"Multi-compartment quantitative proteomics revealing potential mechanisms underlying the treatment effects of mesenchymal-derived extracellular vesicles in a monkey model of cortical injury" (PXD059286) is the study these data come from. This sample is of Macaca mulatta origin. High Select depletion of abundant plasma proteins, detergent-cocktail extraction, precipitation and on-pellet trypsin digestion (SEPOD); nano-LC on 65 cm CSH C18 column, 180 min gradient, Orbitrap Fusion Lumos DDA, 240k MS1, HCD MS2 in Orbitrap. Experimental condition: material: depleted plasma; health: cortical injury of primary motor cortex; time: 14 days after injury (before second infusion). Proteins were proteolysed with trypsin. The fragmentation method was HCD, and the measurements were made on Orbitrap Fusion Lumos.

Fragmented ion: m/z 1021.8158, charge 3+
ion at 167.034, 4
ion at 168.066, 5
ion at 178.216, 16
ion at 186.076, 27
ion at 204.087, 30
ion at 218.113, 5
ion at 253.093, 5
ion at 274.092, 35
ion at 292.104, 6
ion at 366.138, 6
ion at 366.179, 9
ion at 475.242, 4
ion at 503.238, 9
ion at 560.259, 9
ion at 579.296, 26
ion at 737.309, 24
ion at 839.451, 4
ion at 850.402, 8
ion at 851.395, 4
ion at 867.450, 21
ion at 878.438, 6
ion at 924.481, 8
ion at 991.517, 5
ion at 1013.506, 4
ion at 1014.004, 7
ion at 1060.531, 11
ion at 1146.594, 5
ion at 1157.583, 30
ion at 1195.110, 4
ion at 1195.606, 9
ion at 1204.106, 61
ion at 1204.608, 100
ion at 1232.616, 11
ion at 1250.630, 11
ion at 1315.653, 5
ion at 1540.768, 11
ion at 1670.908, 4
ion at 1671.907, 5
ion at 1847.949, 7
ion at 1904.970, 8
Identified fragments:
y6 737.31
y9 1060.53
y10 1157.58
y10^2+ 579.30
y12 1315.65
y14 1540.77
y17 1847.95
y17^2+ 924.48
y18 1904.97
y21^2+ 1146.59
b2 253.09
b3 366.18
b4 503.24
b5 560.26
b8 867.45
b12 1250.63
b16 1670.91
b12-H2O 1232.62
a4 475.24
a8 839.45
oxonium HexNAc-2H2O 168.07
oxonium HexNAc-H2O 186.08
oxonium HexNAc 204.09
oxonium NeuAc-H2O 274.09
oxonium NeuAc 292.10
oxonium HexHexNAc 366.14
Y0^2+ 1204.11
Y0^2+ iso1 1204.61
b16 iso1 1671.91
Sequence: DHLHGPPLPQGTPPLLPMSC[+57.0215]SR, carrying O-linked sugar of composition HexNAc1Hex1NeuAc1 (+656.228 Da) at an undetermined site
Assignment confidence: fairly high, 90%
Next best: none found